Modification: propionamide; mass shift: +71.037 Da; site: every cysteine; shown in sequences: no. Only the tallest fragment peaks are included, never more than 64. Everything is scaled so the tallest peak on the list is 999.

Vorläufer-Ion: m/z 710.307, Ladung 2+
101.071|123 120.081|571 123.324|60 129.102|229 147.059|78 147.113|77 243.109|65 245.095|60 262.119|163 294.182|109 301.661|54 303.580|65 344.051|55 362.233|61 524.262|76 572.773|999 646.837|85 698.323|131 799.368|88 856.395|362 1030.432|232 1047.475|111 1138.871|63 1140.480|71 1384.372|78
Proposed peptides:
- FNQCGTCTEFK (near certain)
Calculated monoisotopic mass: 1418.5959 Da; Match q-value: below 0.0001; Source protein: Cathepsin Z (CTSZ, P05689); Residues: 168-178; Precursor neutral mass: 1418.599 Da; Residues the ladder does not order: F1-N2, C7-E9
Ion assignments: Q immonium 101.071 | F immonium 120.081 | y1-H2O 129.102 | y1 147.113 | internal NQ 243.109 | b2-NH3 245.095 | b2 262.119 | y2 294.182 | y5 698.323 | y6 799.368 | y7 856.395 | y8 1030.432 | y9-H2O 1140.480

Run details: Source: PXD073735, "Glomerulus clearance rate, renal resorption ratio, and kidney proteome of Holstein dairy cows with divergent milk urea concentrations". Organism: Bos taurus. Conditions of this sample: strain: German Holstein; material: kidney cortex and medulla; medium: total mixed ration, 15% crude protein. The sample was digested using trypsin. Mass spectrometer: Q Exactive HF.